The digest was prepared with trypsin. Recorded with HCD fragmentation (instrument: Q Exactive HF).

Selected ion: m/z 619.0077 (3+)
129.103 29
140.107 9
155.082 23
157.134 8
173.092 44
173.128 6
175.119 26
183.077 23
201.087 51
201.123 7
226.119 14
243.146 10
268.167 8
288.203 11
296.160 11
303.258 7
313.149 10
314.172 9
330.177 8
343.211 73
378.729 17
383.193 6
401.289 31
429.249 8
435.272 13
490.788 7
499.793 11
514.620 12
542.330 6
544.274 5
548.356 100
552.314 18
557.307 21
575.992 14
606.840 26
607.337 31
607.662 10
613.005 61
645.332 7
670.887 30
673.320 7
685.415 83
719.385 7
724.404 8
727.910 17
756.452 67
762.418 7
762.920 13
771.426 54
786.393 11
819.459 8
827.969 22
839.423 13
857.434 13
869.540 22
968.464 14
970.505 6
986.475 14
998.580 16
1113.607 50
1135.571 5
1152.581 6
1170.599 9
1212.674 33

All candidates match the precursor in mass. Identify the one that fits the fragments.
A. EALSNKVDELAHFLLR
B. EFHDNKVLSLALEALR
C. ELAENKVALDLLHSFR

A
Series b and y, matched ions: 25 for A, 2 for B and 3 for C.

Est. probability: 0.99
Marked peaks:
- y(4), 548.356
- y(5), 685.415
- y(5)++, 343.211
- y(6), 756.452
- precursor-H2O+++, 613.005
- y(13)++, 771.426
- b(2), 201.087
- y(9), 1113.607
- a(2), 173.092
- y(10), 1212.674
- y(3), 401.289
- y(10)++ M+1, 607.337
- y(11)++, 670.887
- y(1), 175.119
- y(10)++, 606.840
- b(2)-H2O, 183.077
- y(14)++, 827.969
- y(7), 869.540
- y(9)++, 557.307
- y(14)+++, 552.314
- y(6)++, 378.729
- y(12)++, 727.910
- y(8), 998.580
- b(9)-H2O, 968.464
- b(9), 986.475
- y(15)+++, 575.992
- b(8)-H2O, 839.423
- y(13)-NH3++, 762.920
- y(7)++, 435.272
- b(8), 857.434
- y(13)+++, 514.620
- y(8)++, 499.793
- y(2), 288.203
- b(3)-H2O, 296.160
- int(NK), 243.146
- b(11), 1170.599
- b(3), 314.172
- int(SNKV), 429.249
- y(14)-NH3++, 819.459
- int(SNK), 330.177
- b(7)-H2O, 724.404
- b(12)-H2O++, 645.332
- y(8)-H2O++, 490.788
- y(13)-H2O++, 762.418
- int(LS), 201.123
- b(4)-H2O, 383.193
- int(LS-CO), 173.128
- b(11)-H2O, 1152.581